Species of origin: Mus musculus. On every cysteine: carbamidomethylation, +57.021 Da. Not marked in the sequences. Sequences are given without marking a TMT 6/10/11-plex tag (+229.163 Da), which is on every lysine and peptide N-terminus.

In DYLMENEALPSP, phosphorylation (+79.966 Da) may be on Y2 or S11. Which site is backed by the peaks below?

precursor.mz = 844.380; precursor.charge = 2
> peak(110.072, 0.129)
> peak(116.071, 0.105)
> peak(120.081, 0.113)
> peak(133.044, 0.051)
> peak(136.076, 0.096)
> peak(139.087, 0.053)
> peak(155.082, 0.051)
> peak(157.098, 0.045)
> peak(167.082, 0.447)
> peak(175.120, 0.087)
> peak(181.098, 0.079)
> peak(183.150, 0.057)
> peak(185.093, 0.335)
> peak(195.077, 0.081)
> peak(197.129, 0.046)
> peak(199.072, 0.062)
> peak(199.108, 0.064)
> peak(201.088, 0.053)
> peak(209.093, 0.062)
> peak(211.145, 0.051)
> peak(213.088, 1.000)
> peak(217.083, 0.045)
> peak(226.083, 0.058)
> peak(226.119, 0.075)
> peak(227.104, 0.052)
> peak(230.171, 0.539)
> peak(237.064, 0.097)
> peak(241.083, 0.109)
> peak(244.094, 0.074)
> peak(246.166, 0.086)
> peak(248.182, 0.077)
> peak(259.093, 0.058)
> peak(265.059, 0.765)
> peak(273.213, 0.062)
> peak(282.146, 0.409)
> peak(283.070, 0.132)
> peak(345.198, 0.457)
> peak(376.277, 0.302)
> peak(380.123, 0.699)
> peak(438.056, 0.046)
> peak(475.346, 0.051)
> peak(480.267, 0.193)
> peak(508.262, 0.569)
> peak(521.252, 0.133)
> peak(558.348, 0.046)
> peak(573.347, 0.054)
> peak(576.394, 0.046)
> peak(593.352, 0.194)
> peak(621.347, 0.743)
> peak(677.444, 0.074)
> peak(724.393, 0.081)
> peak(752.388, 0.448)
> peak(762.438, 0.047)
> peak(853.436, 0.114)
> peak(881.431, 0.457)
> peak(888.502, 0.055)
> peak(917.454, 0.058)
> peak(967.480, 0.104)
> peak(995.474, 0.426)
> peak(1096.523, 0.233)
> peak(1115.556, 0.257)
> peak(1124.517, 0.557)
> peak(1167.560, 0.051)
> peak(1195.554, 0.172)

S11 fits y3 at 380.123, b2 at 508.262 and b3 at 621.347; the alternative, Y2, fails to. Site = S11; peptide = DYLMENEALPS[Phospho]P.

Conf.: secure
Fragment annotation: 116.071 is y1, 136.076 is immonium Y, 183.150 is int LP-28, 185.093 is y2-98, 201.088 is int EA, 211.145 is int LP, 226.083 is int EN-18, 230.171 is intact tag, 244.094 is int EN, 265.059 is y2-18, 282.146 is y3-98, 283.070 is y2, 345.198 is b1, 380.123 is y3, 480.267 is a2, 508.262 is b2, 593.352 is a3, 621.347 is b3, 724.393 is a4, 752.388 is b4, 853.436 is a5, 881.431 is b5, 967.480 is a6, 995.474 is b6, 1096.523 is a7, 1124.517 is b7, 1167.560 is a8, 1195.554 is b8